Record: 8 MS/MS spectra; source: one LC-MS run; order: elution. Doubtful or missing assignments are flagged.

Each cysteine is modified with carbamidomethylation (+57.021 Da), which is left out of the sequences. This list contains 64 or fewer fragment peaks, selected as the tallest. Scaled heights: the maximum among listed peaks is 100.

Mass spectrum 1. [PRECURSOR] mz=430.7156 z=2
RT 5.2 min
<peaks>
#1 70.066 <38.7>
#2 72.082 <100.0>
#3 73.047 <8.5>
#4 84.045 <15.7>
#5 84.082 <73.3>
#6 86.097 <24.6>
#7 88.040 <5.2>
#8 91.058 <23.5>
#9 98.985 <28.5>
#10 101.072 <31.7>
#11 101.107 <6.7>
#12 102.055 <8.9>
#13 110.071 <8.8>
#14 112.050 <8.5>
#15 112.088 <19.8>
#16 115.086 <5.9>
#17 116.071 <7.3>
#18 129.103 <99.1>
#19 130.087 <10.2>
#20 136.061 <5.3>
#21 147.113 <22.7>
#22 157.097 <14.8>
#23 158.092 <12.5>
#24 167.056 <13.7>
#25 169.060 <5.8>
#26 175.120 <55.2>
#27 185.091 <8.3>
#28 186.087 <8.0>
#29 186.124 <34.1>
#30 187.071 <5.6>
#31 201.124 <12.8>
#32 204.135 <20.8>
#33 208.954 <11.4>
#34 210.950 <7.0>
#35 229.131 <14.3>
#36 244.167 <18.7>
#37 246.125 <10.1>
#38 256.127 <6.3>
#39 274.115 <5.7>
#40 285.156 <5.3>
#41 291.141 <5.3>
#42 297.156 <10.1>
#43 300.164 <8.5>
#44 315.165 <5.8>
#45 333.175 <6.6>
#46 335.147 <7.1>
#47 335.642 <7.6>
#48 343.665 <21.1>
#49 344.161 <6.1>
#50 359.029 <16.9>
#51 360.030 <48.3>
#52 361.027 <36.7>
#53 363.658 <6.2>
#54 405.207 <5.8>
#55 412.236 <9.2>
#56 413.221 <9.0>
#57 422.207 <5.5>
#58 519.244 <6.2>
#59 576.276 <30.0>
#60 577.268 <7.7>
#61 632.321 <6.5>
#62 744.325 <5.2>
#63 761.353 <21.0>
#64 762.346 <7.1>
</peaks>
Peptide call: VGQGNTER
Assignment confidence: 0.99
Molecular formula: C33H57N13O14
Calculated mass: 859.4148 Da
Precursor neutral mass: 859.417 Da
Explained peaks:
- imm(V), 72.082
- imm(E-18), 84.045
- imm(Q), 101.072
- imm(E), 102.055
- imm(R-17), 112.088
- a2, 129.103
- b2, 157.097
- y1-17, 158.092
- y1, 175.120
- b3, 285.156
- y6-18^2, 343.665
- y6-17^2, 344.161
- y3, 405.207
- parent-17^2, 422.207
- y4, 519.244
- y5, 576.276
- y7-17, 744.325
- y7, 761.353

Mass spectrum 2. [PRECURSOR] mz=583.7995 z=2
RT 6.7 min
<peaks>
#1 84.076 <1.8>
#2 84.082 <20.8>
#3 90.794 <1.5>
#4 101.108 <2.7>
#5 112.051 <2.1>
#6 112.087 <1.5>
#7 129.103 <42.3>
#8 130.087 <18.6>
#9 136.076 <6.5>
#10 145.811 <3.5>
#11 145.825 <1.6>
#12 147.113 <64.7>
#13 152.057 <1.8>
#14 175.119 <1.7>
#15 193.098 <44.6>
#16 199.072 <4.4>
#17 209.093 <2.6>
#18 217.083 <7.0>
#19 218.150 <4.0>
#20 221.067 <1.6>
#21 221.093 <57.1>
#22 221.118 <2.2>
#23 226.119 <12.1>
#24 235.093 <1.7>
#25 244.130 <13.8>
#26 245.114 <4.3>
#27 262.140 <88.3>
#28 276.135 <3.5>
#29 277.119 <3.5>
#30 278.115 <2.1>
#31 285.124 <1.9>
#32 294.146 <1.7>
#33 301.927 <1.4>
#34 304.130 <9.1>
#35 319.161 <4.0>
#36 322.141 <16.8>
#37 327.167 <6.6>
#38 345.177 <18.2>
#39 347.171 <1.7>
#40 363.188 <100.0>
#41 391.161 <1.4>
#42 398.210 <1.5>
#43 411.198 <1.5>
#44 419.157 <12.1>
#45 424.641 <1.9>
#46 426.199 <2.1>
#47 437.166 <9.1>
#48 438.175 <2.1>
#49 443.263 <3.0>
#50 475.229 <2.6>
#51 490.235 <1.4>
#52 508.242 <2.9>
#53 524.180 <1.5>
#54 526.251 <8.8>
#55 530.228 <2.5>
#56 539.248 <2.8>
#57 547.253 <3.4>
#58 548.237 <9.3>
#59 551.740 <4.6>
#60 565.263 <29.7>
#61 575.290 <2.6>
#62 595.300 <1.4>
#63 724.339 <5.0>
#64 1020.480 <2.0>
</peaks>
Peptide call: RAHTEEPQAK
Assignment confidence: 0.95
Molecular formula: C48H79N17O17
Calculated mass: 1165.5840 Da
Precursor neutral mass: 1165.584 Da
Explained peaks:
- imm(K-17), 84.082
- imm(K), 101.108
- imm(R-17), 112.087
- y1-18, 129.103
- y1-17, 130.087
- y1, 147.113
- y2, 218.150
- b7^2, 411.198
- y4, 443.263
- b8^2, 475.229
- parent-17^2, 575.290
- b5, 595.300
- b6, 724.339
- b9, 1020.480

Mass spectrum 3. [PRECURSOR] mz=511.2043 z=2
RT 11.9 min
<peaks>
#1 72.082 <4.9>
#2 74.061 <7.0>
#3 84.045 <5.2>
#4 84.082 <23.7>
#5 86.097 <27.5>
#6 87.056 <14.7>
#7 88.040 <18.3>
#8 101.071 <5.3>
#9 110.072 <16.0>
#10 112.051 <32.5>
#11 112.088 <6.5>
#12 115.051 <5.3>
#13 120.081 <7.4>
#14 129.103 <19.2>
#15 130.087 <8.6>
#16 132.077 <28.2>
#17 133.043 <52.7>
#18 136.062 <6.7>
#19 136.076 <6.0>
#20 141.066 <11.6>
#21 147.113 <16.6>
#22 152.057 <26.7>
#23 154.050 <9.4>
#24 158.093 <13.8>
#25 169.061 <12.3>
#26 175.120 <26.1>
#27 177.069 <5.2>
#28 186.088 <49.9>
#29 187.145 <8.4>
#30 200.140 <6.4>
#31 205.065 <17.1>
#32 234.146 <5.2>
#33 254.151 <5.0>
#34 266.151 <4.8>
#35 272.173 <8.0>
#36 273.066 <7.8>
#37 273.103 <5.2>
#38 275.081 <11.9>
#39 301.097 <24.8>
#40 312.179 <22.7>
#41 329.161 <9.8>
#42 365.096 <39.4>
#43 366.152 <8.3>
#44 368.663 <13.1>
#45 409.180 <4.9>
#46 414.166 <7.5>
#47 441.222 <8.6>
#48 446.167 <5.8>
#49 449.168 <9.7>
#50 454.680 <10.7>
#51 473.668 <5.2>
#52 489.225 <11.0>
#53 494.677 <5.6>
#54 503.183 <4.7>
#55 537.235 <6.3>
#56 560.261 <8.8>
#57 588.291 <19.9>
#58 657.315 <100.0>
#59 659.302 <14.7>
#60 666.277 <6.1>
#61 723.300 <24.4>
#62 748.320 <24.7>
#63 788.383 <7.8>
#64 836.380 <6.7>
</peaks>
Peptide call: M[+15.9949]GCPAGCPR
Assignment confidence: 0.99
Molecular formula: C38H64N14O13S3
Calculated mass: 1020.3939 Da
Precursor neutral mass: 1020.394 Da
Explained peaks:
- imm(R-17), 112.088
- imm(C(cam)), 133.043
- b2-64, 141.066
- y1-17, 158.093
- y1, 175.120
- a2, 177.069
- b2, 205.065
- y2, 272.173
- b3-64, 301.097
- y6^2, 329.161
- b3, 365.096
- y7^2, 409.180
- y4, 489.225
- y5, 560.261
- y6, 657.315
Probably mixed in: ANLGENM[+15.9949]EK (2+, m/z 511.23): y1 147.113, b2 186.088, y4 537.235, y5 666.277, y6 723.300, y7 836.380

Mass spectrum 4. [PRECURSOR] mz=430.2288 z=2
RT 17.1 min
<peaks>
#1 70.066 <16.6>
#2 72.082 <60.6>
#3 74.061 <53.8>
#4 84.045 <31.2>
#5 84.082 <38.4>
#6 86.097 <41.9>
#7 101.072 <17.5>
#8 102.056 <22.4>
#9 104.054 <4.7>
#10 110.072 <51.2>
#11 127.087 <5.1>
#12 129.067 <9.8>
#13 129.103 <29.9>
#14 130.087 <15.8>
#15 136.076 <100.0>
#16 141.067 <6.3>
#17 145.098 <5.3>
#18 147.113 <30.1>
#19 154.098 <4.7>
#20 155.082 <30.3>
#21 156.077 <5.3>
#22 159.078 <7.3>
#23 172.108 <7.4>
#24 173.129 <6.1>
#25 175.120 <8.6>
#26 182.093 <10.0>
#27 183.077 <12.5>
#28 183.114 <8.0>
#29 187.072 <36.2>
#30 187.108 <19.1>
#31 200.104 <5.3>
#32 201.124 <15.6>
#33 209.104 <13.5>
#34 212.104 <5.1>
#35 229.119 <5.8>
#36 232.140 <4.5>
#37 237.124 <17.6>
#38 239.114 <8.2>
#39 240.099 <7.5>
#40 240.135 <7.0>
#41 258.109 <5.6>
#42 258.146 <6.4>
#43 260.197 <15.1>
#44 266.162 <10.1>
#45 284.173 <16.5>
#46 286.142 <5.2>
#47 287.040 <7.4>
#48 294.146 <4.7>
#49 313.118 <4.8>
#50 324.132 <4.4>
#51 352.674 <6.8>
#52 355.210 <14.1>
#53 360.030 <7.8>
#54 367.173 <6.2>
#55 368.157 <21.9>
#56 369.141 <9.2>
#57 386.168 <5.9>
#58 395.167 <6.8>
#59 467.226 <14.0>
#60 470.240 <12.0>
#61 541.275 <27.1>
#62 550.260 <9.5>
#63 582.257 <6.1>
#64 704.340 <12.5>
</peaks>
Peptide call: QQVEDLK
Assignment confidence: 0.70
Close rivals: QQEVDLK [0.15]
These differ by one swap of neighbours.
Precursor neutral mass: 858.443 Da
Explained peaks, taking the likeliest candidate:
- imm(V), 72.082
- imm(E-18), 84.045
- imm(K-17), 84.082
- imm(L/I), 86.097
- a1, 101.072
- imm(E), 102.056
- y1-18, 129.103
- y1-17, 130.087
- y1, 147.113
- b2-18, 239.114
- b2-17, 240.099
- y2, 260.197
- b4-18, 467.226
- b5-18, 582.257

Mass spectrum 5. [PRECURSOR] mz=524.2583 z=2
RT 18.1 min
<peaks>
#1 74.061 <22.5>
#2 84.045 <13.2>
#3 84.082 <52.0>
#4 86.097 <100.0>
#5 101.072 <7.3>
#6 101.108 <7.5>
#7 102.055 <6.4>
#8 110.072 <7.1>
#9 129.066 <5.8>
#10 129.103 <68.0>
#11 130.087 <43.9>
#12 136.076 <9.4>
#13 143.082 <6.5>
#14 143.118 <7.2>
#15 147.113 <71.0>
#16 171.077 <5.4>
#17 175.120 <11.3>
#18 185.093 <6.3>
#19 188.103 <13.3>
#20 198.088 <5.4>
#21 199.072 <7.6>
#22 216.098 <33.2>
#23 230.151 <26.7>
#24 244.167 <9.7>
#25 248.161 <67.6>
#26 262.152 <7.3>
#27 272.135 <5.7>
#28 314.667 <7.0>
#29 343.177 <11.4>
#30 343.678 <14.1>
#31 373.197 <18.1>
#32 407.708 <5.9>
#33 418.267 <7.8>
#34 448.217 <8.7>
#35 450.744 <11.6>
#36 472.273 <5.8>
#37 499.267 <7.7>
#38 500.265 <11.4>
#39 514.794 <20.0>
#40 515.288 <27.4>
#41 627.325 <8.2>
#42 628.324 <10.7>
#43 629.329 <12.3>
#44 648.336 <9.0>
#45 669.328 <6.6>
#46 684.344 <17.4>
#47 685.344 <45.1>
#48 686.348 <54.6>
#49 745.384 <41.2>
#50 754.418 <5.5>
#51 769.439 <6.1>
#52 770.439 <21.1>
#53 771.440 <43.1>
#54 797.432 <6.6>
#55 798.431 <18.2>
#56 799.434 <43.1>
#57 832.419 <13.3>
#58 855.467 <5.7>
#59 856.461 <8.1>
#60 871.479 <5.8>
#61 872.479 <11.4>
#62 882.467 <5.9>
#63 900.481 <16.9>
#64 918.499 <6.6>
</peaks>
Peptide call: NTSPSLGESR
Assignment confidence: 0.99
Molecular formula: C41H70N14O18
Calculated mass: 1046.4993 Da
Precursor neutral mass: 1046.502 Da
Explained peaks:
- imm(T), 74.061
- imm(E-18), 84.045
- imm(L/I), 86.097
- imm(E), 102.055
- y1, 175.120
- a2, 188.103
- b2-18, 198.088
- b2-17, 199.072
- b2, 216.098
- y2, 262.152
- y7^2, 373.197
- y8-18^2, 407.708
- y4, 448.217
- y6, 648.336
- y7, 745.384
- y8, 832.419

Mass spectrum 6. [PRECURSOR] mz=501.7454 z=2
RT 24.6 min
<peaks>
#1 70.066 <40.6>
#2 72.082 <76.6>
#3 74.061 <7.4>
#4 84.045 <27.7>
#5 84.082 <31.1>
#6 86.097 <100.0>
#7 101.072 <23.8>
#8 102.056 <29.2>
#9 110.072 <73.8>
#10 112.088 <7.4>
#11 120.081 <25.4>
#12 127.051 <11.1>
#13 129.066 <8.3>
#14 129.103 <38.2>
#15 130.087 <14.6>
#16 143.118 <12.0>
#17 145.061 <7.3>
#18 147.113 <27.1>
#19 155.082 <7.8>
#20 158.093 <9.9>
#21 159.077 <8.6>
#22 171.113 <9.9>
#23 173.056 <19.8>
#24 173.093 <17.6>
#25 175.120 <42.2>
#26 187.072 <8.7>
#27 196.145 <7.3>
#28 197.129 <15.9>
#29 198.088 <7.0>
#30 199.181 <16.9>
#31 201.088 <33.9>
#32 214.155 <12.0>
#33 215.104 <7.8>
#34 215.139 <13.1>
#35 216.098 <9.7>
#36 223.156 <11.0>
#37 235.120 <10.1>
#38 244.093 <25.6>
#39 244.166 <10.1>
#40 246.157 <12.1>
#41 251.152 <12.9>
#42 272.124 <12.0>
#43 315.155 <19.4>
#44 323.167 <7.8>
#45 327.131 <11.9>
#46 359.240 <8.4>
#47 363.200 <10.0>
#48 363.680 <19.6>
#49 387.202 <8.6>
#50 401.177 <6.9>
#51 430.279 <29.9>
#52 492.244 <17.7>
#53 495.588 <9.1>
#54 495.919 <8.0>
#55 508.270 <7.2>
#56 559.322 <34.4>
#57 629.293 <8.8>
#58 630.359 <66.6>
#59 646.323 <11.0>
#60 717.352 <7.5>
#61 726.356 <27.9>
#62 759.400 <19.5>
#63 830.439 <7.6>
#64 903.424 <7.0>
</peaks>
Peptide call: GDAEAEALAR
Assignment confidence: 0.99
Molecular formula: C40H67N13O17
Calculated mass: 1001.4778 Da
Precursor neutral mass: 1001.476 Da
Explained peaks:
- imm(E-18), 84.045
- imm(L/I), 86.097
- imm(E), 102.056
- imm(R-17), 112.088
- a2, 145.061
- y1-17, 158.093
- b2, 173.056
- y1, 175.120
- a3, 216.098
- b3, 244.093
- y2, 246.157
- AEA internal, 272.124
- y3, 359.240
- y4, 430.279
- y5, 559.322
- y6, 630.359
- y7, 759.400
- y8, 830.439

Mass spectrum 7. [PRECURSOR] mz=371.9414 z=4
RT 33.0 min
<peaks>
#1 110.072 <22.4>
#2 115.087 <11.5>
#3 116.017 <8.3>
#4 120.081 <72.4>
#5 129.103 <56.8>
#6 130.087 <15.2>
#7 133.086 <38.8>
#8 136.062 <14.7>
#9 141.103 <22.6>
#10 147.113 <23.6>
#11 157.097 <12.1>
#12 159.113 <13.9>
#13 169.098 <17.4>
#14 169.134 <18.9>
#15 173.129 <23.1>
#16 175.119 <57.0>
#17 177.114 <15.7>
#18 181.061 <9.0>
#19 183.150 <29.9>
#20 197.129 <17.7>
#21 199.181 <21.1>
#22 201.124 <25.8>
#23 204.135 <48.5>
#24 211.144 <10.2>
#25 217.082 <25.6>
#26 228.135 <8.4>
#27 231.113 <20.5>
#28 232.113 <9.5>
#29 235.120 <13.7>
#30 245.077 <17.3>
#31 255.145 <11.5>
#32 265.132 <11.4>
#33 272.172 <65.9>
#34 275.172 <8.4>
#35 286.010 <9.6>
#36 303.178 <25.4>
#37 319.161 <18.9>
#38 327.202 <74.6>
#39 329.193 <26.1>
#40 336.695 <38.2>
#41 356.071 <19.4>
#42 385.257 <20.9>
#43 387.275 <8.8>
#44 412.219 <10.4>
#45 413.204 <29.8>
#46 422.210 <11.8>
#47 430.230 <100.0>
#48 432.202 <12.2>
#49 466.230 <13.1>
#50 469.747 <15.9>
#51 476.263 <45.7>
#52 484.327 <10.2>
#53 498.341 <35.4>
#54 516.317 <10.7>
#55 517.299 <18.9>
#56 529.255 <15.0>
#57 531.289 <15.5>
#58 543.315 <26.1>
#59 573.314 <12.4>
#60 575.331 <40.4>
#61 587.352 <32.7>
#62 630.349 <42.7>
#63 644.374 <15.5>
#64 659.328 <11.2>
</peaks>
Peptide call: PHSSLHPSIPCPR
Assignment confidence: 0.99
Molecular formula: C64H101N21O18S
Calculated mass: 1483.7354 Da
Precursor neutral mass: 1483.736 Da
Explained peaks:
- imm(H), 110.072
- y1, 175.119
- b2, 235.120
- y2-17, 255.145
- y4^2, 265.132
- y2, 272.172
- b8-18^2, 413.204
- b8^2, 422.210
- y3, 432.202
- b9-18^2, 469.747
- y4, 529.255
- b6, 659.328

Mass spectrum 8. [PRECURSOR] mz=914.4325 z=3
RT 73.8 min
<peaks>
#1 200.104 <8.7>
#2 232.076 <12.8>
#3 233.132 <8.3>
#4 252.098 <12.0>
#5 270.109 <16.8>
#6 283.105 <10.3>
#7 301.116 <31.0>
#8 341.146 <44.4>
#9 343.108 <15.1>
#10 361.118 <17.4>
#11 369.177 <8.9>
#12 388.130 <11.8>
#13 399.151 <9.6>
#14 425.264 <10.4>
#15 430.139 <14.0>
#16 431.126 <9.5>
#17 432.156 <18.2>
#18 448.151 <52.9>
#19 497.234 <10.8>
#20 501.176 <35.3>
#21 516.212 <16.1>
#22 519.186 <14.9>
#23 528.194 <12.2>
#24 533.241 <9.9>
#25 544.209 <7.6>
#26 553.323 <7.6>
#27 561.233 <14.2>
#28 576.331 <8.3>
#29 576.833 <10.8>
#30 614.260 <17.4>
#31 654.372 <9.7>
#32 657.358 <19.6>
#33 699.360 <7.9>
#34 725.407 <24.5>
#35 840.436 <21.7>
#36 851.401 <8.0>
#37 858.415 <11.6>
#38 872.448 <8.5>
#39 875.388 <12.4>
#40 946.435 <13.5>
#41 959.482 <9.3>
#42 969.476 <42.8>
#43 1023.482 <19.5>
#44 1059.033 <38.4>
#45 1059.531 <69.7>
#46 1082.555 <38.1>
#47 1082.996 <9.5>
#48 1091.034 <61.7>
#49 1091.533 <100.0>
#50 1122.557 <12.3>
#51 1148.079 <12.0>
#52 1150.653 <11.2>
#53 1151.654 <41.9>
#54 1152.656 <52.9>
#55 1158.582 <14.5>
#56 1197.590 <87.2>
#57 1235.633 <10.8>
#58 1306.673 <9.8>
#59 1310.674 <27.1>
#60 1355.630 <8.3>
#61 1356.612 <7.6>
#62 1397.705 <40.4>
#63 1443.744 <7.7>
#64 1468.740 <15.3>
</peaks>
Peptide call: DGQM[+15.9949]LPGEDEPLHALVTANTM[+15.9949]ENVK
Assignment confidence: 0.90
Molecular formula: C114H185N31O43S2
Calculated mass: 2740.2684 Da
Precursor neutral mass: 2740.276 Da
Explained peaks:
- b3-18, 283.105
- b3, 301.116
- y6^2, 369.177
- PGED internal, 399.151
- b4-18, 430.139
- b4-17, 431.126
- b4, 448.151
- PGEDE internal, 528.194
- a5, 533.241
- b5-17, 544.209
- b5, 561.233
- y7, 851.401
- y9-64, 959.482
- y9, 1023.482
- y20-64^2, 1059.033
- y20-64^2 M+1, 1059.531
- y20^2, 1091.034
- y20^2 M+1, 1091.533
- y10, 1122.557
- y11, 1235.633
- y12, 1306.673
- y13, 1443.744

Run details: Sample source (organism): Homo sapiens. Experimental condition: time: 1 h; method: label-free. The digest was prepared with trypsin. These are HCD spectra.